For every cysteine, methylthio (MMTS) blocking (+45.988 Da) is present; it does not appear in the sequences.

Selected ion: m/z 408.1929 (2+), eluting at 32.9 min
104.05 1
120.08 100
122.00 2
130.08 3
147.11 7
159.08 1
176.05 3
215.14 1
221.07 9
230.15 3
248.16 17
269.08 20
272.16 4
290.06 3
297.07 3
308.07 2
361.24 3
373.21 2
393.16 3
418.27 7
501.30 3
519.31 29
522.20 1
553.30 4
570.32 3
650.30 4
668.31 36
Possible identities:
- FCTGLTK | 99%
PTMs: only the fixed ones; Formula: C35H58N8O10S2; Neutral mass: 814.371 Da; Stretches of unproven order: none
Peaks accounted for: F immonium 120.08, y(6) 668.31, y(5) 519.31, a(2) 269.08, y(2) 248.16, y(4) 418.27, y(1) 147.11, y(6)-H2O 650.30, int(TGL) 272.16, int(CTG-H2O) 290.06, y(2)-H2O 230.15, y(3) 361.24, b(2) 297.07, y(5)-H2O 501.30, int(TGLT) 373.21, int(CTG) 308.07, int(LT) 215.14

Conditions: The biological material was derived from Acipenser baerii. Peptides were produced with trypsin as the protease. Instrument used: Orbitrap Exploris 480.